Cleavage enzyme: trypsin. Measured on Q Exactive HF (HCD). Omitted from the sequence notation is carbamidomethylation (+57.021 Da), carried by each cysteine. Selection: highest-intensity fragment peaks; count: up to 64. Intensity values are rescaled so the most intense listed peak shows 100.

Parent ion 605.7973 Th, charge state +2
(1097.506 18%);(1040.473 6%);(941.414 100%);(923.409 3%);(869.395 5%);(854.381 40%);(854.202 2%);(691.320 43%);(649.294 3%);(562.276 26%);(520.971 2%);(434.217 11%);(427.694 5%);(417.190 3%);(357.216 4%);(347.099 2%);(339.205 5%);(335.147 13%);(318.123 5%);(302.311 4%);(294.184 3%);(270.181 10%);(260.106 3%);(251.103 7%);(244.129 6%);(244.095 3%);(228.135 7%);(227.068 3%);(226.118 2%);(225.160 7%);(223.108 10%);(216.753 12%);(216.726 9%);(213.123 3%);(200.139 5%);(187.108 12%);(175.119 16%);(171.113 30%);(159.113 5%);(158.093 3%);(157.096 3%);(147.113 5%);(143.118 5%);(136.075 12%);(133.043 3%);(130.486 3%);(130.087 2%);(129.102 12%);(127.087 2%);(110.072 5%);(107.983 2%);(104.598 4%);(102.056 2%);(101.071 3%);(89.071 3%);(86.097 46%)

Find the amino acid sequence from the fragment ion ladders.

The precursor at m/z 605.7973 with charge 2+ has a neutral mass of 1209.580 Da.

y ladder from the C-terminus, baseline water + proton = 19.018:
y1 175.119: +156.101 = R
y2 335.147: +160.028 = C(+57.02)
y3 434.217: +99.070 = V
y4 562.276: +128.059 = Q
y5 691.320: +129.044 = E
y6 854.381: +163.061 = Y
y7 941.414: +87.033 = S
y8 1040.473: +99.059 = V
y9 1097.506: +57.033 = G
Remainder from the last y ion to MH+: 113.08 = L/I

The b ions, taken from the N-terminus, build up from a proton (1.007):
b2 171.113: +170.106 = possibly A + V, or G + L/I (order not shown)
b3 270.181: +99.068 = V
b4 357.216: +87.035 = S

LGVSYEQVCR, calculated mass 1209.581 Da, is the peptide that was matched. Caveat: nothing in these steps tells L from I.

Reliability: 99%
Annotation:
175.119  y1
335.147  y2
434.217  y3
562.276  y4
691.320  y5
854.381  y6
427.694  y6(2+)
941.414  y7
1040.473  y8
1097.506  y9
171.113  b2
270.181  b3
357.216  b4
158.093  y1-17
318.123  y2-17
417.190  y3-17
923.409  y7-18
339.205  b4-18
143.118  a2
129.102  GV-28 internal
157.096  GV internal
159.113  VS-28 internal
187.108  VS internal
200.139  QV-28 internal
223.108  SY-28 internal
226.118  GVS-18 internal
228.135  QV internal
244.129  GVS internal
251.103  SY internal
260.106  VC internal
86.097  immonium L/I
101.071  immonium Q
102.056  immonium E
133.043  immonium C(cam)
136.075  immonium Y